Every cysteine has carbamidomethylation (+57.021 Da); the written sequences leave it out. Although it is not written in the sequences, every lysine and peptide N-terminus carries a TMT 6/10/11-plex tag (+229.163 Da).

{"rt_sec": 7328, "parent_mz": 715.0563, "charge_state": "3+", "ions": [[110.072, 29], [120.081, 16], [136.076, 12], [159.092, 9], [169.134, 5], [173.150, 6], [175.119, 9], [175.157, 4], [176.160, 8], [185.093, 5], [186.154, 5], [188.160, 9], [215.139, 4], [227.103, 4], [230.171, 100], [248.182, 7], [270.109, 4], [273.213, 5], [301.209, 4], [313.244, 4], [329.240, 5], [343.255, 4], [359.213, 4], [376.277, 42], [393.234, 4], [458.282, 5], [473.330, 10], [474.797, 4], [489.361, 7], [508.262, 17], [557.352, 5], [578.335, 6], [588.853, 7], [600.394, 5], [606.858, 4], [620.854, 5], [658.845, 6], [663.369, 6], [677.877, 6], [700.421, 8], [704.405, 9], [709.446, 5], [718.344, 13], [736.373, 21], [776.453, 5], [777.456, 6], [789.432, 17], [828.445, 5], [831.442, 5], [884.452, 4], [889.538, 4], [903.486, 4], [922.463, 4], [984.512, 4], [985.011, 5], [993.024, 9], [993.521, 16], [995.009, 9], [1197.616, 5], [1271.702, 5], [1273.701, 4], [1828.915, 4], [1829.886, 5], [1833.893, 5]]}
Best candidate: YDLDFKNPNSDK (firm, 99%)
Modified residues: only the fixed ones | Molecular formula: C88[13C]12H154N19[15N]3O29 | Mass error: -4.4 ppm | Matched intensity: 44% | Backbone bonds with an ion: 7 of 11 | Observed mass: 2142.147 Da
Annotation:
  376.277 y1
  578.335 y3
  789.432 y5
  704.405 y8^2+
  393.234 b1
  508.262 b2
  736.373 b4
  620.854 b6^2+
  677.877 b7^2+
  884.452 b11^2+
  120.081 imm F
  136.076 imm Y
  230.171 tag ion

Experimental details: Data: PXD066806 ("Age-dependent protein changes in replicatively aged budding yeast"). Organism(s): Saccharomyces cerevisiae. Sample details: strain: BY4743 (diploid); material: isolated nuclei. Proteolytic enzyme: trypsin. Instrument for these spectra: Q Exactive.